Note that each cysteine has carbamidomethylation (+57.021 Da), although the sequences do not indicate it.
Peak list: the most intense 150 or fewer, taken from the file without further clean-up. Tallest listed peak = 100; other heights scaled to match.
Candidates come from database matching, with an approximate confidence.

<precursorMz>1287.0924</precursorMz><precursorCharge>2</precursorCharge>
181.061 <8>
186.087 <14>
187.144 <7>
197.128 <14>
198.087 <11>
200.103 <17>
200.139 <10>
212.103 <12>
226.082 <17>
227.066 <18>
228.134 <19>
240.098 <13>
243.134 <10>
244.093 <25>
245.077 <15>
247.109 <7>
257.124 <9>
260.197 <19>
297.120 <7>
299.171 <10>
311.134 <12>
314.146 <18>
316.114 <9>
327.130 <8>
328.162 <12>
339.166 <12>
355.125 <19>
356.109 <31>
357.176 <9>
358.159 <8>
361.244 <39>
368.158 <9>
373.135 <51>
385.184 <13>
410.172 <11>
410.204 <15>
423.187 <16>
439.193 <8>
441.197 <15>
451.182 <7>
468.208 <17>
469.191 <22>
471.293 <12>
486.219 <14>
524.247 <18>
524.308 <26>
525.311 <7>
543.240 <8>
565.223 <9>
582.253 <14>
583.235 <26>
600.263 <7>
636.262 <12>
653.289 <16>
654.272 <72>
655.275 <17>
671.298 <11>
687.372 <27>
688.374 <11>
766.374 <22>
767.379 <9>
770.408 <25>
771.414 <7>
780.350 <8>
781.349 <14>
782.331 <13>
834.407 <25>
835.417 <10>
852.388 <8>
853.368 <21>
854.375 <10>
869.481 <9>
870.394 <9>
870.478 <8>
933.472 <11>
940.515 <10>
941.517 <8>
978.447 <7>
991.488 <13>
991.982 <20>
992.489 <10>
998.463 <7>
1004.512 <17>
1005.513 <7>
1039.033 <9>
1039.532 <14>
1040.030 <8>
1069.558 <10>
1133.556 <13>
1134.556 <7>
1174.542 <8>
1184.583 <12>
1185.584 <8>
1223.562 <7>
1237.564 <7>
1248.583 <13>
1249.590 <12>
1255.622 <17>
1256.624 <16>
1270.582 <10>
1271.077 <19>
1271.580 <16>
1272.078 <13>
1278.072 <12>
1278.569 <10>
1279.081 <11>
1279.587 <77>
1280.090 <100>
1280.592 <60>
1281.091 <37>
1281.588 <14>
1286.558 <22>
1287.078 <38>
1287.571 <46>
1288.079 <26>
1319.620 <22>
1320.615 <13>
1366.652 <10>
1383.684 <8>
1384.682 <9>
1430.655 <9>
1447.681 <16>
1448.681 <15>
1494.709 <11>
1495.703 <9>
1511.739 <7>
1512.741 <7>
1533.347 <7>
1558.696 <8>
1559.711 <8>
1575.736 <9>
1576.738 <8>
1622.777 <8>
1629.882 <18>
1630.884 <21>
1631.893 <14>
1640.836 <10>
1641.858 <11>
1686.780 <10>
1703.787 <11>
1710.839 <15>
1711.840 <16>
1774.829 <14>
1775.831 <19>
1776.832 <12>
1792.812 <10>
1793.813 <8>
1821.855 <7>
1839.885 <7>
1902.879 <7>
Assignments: int. NA at 186.09; int. AQ at 200.10; int. LN-CO at 200.14; b2-H2O at 226.08; b2-NH3 at 227.07; int. LN at 228.13; int. EL at 243.13; b2 at 244.09; int. DE at 245.08; int. VM[Oxidation] at 247.11; int. QQ at 257.12; y2 at 260.20; int. LNA at 299.17; int. NAQ at 314.15; int. ADE at 316.11; int. QAQ at 328.16; int. ELN-H2O at 339.17; b3-H2O at 355.13; b3-NH3 at 356.11; int. ELN at 357.18; int. DEL at 358.16; y3 at 361.24; b3 at 373.14; int. QQQ at 385.18; int. VM[Oxidation]Y at 410.17; b4-H2O at 468.21; b4-NH3 at 469.19; b4 at 486.22; y4 at 524.31; y4+i at 525.31; b5-H2O at 582.25; b5-NH3 at 583.24; b5 at 600.26; b6-H2O at 653.29; b6-NH3 at 654.27; b6-NH3+i at 655.28; b6 at 671.30; y5 at 687.37; y5+i at 688.37; y6-CH4SO at 770.41; y6-CH4SO+i at 771.41; b7-H2O at 781.35; b7-NH3 at 782.33; y6 at 834.41; y6+i at 835.42; b8-NH3 at 853.37; b8-NH3+i at 854.38; y7-CH4SO at 869.48; b8 at 870.39; y7-CH4SO+i at 870.48; y7 at 933.47; y8-CH4SO at 940.52; y8-CH4SO+i at 941.52; b9 at 998.46; y8 at 1004.51; y8+i at 1005.51; y9-CH4SO at 1069.56; y9 at 1133.56; y9+i at 1134.56; y10-CH4SO at 1184.58; y10-CH4SO+i at 1185.58; y10 at 1248.58; y10+i at 1249.59; y11-CH4SO at 1255.62; y11-CH4SO+i at 1256.62; y11 at 1319.62; y11+i at 1320.62; y12-CH4SO at 1383.68; y12-CH4SO+i at 1384.68; y12-NH3 at 1430.66; y12 at 1447.68; y12+i at 1448.68; y13-CH4SO at 1511.74; y13-CH4SO+i at 1512.74; y13-NH3 at 1558.70; y13-NH3+i at 1559.71; y13 at 1575.74; y13+i at 1576.74; y14-NH3 at 1686.78; y14 at 1703.79; y15-CH4SO at 1710.84; y15-CH4SO+i at 1711.84; y15 at 1774.83; y15+i at 1775.83; y15+2i at 1776.83; y16 at 1902.88
Top hit: QDELNAQAQQQADEAVM[Oxidation]YYTLK, probability 99%
Elemental formula: C109H169N29O41S | Matched intensity: 55% | Protein: Cell wall lytic enzyme (VSAL_I1622, B6EMC4) | Precursor neutral mass: 2572.170 Da

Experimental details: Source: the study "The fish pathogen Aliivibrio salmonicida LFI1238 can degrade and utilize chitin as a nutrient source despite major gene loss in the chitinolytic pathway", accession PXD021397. Sample species: Aliivibrio salmonicida LFI1238. Digestion protease: trypsin. These are HCD spectra acquired on Q Exactive.